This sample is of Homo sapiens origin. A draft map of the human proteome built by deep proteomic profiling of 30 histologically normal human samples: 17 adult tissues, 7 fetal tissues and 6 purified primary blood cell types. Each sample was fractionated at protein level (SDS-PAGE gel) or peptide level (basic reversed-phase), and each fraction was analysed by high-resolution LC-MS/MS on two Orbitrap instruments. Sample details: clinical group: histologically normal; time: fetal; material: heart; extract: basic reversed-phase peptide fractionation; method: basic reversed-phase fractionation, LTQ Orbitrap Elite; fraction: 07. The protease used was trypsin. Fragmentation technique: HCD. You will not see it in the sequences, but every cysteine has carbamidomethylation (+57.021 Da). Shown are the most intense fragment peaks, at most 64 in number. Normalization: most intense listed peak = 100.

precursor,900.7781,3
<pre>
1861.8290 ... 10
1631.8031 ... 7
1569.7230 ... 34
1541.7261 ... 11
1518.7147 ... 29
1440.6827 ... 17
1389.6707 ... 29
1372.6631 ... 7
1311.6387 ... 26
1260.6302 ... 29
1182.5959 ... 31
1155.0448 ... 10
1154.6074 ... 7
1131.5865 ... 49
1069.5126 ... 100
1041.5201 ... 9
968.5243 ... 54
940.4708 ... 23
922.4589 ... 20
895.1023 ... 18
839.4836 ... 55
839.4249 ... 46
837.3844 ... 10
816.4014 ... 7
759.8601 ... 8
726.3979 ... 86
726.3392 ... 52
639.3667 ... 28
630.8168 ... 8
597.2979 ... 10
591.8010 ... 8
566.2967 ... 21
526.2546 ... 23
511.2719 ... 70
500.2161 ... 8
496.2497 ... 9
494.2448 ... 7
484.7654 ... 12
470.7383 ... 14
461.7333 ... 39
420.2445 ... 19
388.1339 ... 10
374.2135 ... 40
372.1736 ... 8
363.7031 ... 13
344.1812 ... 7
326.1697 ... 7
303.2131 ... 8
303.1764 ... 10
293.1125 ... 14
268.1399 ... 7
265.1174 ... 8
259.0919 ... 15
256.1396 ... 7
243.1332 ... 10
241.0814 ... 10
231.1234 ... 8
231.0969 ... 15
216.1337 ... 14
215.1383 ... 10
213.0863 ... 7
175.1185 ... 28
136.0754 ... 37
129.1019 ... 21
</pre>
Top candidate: (-17.03)-QREVTEITEIEEEYEISKHAQR (confident, 99%)
Mods: cyclisation to pyroglutamate on the N-terminus; Molecular formula: C115H182N32O43; Precursor error: +3.2 ppm; Backbone bonds with an ion: 19 of 21; Measured neutral mass: 2699.312 Da
Fragment assignments: immonium Y 136.08 | y1 175.12 | internal TE-H2O 213.09 | internal IT 215.14 | internal SK 216.13 | internal TE 231.10 | internal EE-H2O 241.08 | internal EI 243.13 | y4(2+) 256.14 | internal EE 259.09 | internal EY-CO 265.12 | b2 268.14 | internal EY 293.11 | y2 303.18 | internal TEI-H2O 326.17 | internal TEI 344.18 | y6(2+) 363.70 | internal EIE 372.17 | y3 374.21 | internal EEE 388.13 | y7(2+) 420.24 | b8-H2O(2+) 461.73 | b8(2+) 470.74 | y8(2+) 484.77 | y4-NH3 494.24 | b4 496.25 | y4 511.27 | b9-H2O(2+) 526.25 | y9(2+) 566.30 | b10(2+) 591.80 | b5 597.30 | y10(2+) 630.82 | y5 639.37 | b6 726.34 | y6 726.40 | y12(2+) 759.86 | y13(2+) 816.40 | b7 839.42 | y7 839.48 | precursor-NH3(3+) 895.10 | b8-H2O 922.46 | b8 940.47 | y8 968.52 | a9 1041.52 | b9 1069.51 | y9 1131.59 | a10 1154.61 | b19-H2O(2+) 1155.04 | b10 1182.60 | y10 1260.63 | b11 1311.64 | y11 1389.67 | b12 1440.68 | y12 1518.71 | a13 1541.73 | b13 1569.72 | y13 1631.80 | b15 1861.83